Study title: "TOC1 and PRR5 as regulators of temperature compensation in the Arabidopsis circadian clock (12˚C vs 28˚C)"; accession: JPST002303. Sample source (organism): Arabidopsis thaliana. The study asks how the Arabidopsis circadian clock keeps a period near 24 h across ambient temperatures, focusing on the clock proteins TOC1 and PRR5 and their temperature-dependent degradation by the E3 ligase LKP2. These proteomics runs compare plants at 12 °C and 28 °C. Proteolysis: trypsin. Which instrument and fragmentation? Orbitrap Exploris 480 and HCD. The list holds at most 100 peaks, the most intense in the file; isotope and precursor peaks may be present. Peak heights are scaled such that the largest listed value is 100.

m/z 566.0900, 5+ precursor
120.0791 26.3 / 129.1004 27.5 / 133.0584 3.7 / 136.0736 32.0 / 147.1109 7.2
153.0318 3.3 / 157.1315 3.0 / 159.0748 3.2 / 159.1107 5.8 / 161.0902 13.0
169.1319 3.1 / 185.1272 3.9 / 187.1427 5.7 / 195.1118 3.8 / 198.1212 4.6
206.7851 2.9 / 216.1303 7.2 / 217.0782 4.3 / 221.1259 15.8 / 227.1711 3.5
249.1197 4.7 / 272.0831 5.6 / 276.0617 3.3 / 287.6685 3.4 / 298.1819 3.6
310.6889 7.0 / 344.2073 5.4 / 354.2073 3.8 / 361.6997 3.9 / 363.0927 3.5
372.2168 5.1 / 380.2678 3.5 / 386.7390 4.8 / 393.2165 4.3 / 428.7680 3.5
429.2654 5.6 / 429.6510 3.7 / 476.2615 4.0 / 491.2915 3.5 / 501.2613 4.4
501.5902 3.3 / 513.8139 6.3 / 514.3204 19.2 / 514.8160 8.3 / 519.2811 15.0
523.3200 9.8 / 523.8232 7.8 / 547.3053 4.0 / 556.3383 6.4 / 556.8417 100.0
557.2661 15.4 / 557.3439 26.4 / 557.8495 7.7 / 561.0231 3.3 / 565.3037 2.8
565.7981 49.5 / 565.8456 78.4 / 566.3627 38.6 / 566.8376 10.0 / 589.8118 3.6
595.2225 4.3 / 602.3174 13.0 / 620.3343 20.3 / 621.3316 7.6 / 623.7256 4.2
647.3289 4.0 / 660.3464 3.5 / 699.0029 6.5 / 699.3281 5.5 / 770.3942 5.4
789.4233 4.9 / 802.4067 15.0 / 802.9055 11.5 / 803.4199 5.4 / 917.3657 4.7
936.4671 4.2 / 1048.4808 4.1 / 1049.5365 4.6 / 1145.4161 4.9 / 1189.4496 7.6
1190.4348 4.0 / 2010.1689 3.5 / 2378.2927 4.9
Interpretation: KGVSFTIDC(cam)SKPVDDKIM(ox)EIASLEK
Probability correct: 90%
Elemental formula: C122H204N30O42S2
Calculated mass: 2825.4191 Da
Precursor mass error: -1.9 ppm
Explained intensity: 21%
Backbone bonds with an ion: 11 of 24
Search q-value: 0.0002
Stretches of unproven order: K1-S4, I7-K11, P12-D15, E19-I20, S22-E24
Assigned peaks:
immonium F 120.0791
y1-H2O+ 129.1004
y1+ 147.1109
b4-H2O+ 354.2073
b4+ 372.2168
y10+++ 393.2165
y4+ 476.2615
a5+ 491.2915
b5+ 519.2811
y5+ 547.3053
b6-H2O+ 602.3174
b6+ 620.3343
y7+ 789.4233
y14++ 802.4067
y14++ isotope 802.9055
y8+ 936.4671
y9+ 1049.5365